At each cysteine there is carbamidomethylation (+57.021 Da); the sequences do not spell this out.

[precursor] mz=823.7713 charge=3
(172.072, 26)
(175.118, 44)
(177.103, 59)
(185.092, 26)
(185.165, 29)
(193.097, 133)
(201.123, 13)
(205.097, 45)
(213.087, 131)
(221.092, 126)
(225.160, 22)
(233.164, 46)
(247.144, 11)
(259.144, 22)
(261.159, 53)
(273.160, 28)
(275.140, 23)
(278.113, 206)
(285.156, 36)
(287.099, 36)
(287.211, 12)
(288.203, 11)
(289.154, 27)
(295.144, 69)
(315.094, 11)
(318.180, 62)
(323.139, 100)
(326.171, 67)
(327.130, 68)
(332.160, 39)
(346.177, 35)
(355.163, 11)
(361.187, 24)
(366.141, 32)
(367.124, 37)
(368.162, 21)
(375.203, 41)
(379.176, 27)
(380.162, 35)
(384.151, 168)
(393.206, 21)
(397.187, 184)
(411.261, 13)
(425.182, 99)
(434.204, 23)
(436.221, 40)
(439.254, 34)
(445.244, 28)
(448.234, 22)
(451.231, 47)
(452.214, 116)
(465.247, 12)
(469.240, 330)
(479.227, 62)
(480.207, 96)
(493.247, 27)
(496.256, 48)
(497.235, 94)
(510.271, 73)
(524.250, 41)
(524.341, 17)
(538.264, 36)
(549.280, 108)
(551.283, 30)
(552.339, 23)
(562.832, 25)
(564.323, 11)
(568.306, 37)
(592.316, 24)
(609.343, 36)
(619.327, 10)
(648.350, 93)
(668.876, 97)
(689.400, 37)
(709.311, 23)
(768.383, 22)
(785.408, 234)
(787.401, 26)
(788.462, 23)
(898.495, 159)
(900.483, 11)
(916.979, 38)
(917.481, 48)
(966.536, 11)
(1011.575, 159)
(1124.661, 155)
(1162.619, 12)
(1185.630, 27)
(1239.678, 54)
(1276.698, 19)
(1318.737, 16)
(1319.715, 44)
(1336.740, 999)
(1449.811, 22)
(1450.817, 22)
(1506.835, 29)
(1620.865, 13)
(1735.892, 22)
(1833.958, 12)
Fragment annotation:
175.118 → y1
288.203 → y2
448.234 → y3
549.280 → y4
275.140 → y4++
648.350 → y5
785.408 → y6
393.206 → y6++
898.495 → y7
1011.575 → y8
1124.661 → y9
562.832 → y9++
1239.678 → y10
1336.740 → y11
668.876 → y11++
1449.811 → y12
1506.835 → y13
1620.865 → y14
1735.892 → y15
916.979 → y16++
221.092 → b2
278.113 → b3
425.182 → b4
538.264 → b5
768.383 → y6-NH3
1318.737 → y11-H2O
1319.715 → y11-NH3
619.327 → b6-H2O
193.097 → a2
397.187 → a4
510.271 → a5
172.072 → int. NG
177.103 → int. GF-CO
185.092 → int. PD-CO
201.123 → int. VT
205.097 → int. GF
213.087 → int. PD
233.164 → int. FI-CO
261.159 → int. FI
285.156 → int. NGL
287.099 → int. DNG
318.180 → int. GFI
326.171 → int. LPD
327.130 → int. PDN
368.162 → int. YGF
384.151 → int. PDNG
439.254 → int. LPDI
497.235 → int. PDNGL
552.339 → int. PDILL
689.400 → int. PDILLH
917.481 → y16++ isotope
1450.817 → y12 isotope
Potential peptides:
* GYGFIVPDNGLPDILLHVTCLR (very high)
Theoretical neutral mass: 2468.2886 Da | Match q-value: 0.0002 | Measured neutral mass: 2468.292 Da

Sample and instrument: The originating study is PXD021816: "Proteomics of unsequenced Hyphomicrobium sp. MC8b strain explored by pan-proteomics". The analysed material came from Hyphomicrobium sp. MC8b. Conditions of this sample: strain: MC8b; material: cells; medium: mineral minimal medium; time: exponential phase; genome: PRJEB40967. The proteins were cleaved with trypsin. Data were collected on Q Exactive HF.